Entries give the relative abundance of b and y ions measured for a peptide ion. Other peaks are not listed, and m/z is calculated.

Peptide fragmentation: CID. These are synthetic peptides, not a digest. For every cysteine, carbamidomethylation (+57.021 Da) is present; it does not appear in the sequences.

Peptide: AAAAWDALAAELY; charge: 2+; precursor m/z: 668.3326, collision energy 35
214.119 2 b3
285.156 6 b4
295.165 38 y2
424.208 31 y3
471.235 42 b5
495.245 35 y4
566.282 69 y5
586.262 15 b6
657.299 13 b7
679.366 17 y6
750.403 11 y7
770.383 94 b8
841.420 56 b9
865.430 62 y8
912.457 83 b10
1041.500 100 b11
1051.510 10 y9
1122.547 9 y10
1154.584 97 b12

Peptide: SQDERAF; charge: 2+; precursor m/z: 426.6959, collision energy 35
166.086 7 y1
216.098 37 b2
237.123 2 y2
331.125 8 b3
344.156 3 b6^2
383.180 4 y6^2
393.224 4 y3
460.167 1 b4
522.267 13 y4
616.269 3 b5
637.294 100 y5
687.306 12 b6

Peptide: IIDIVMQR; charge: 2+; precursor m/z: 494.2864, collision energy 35
175.119 2 y1
227.175 22 b2
303.178 6 y2
342.202 14 b3
434.218 24 y3
437.744 4 y7^2
455.286 15 b4
533.286 31 y4
554.355 13 b5
646.370 12 y5
685.395 4 b6
761.397 100 y6
813.454 4 b7
874.482 3 y7

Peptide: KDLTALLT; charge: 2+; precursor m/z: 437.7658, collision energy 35
233.150 13 y2
346.234 3 y3
378.237 40 b7^2
458.261 3 b4
529.298 10 b5
642.382 40 b6
755.466 100 b7

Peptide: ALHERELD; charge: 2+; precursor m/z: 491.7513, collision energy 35
185.128 1 b2
247.129 1 y2
304.169 3 b5^2
322.187 7 b3
368.690 9 b6^2
399.691 100 y6^2
425.233 37 b7^2
451.230 3 b4
456.233 5 y7^2
532.273 5 y4
607.331 1 b5
661.315 12 y5
736.374 4 b6
798.374 9 y6

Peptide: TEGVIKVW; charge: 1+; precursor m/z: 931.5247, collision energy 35
304.166 1 y2
387.187 6 b4
432.261 9 y3
500.271 14 b5
545.345 4 y4
628.366 10 b6
701.434 5 y6
727.435 100 b7